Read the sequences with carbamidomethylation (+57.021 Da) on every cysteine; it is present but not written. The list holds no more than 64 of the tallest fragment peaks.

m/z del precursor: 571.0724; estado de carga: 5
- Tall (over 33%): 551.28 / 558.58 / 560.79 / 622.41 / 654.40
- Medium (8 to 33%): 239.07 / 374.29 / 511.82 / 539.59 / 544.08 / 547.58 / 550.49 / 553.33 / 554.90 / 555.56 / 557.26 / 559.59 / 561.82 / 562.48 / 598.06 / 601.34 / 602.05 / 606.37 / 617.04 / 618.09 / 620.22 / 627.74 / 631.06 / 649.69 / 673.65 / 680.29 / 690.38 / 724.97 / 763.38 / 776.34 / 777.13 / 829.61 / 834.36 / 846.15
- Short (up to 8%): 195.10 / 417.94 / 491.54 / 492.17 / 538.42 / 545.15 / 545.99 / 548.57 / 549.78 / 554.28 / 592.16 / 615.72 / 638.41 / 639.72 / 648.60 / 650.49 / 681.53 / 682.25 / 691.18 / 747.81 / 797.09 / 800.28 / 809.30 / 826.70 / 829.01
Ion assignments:
374.29,y4
834.36,y8
617.04,y12²⁺
690.38,y13²⁺
747.81,y14²⁺
776.34,y15²⁺
551.28,y16³⁺
724.97,y20³⁺
239.07,b2
680.29,b7
809.30,b8
601.34,b11²⁺ or y6-NH3
Proposed peptides:
1) THGAPTDEVRHVGDM[Oxidation]GNVKTDEN[Deamidated]GVAK (0.95)
Molecular formula: C116H187N37O45S
Monoisotopic mass: 2850.3202 Da
Mass error: +1.9 ppm
Backbone bonds with an ion: 10 of 26
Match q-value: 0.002
Precursor neutral mass: 2850.326 Da

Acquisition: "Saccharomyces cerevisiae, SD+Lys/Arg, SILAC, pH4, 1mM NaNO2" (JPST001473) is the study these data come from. Species sampled: Saccharomyces cerevisiae. Sample conditions: material: whole cells; medium: SD medium pH 4.0 with arginine and lysine; time: 1 h; extract: SDS-PAGE gel slice, trypsin digest; silac mix: light untreated control and heavy 1 mM NaNO2. Protease: trypsin. Instrument used: LTQ Orbitrap. Fragmentation used: CID. Fragments were measured at unit resolution, so match them within 0.5 m/z.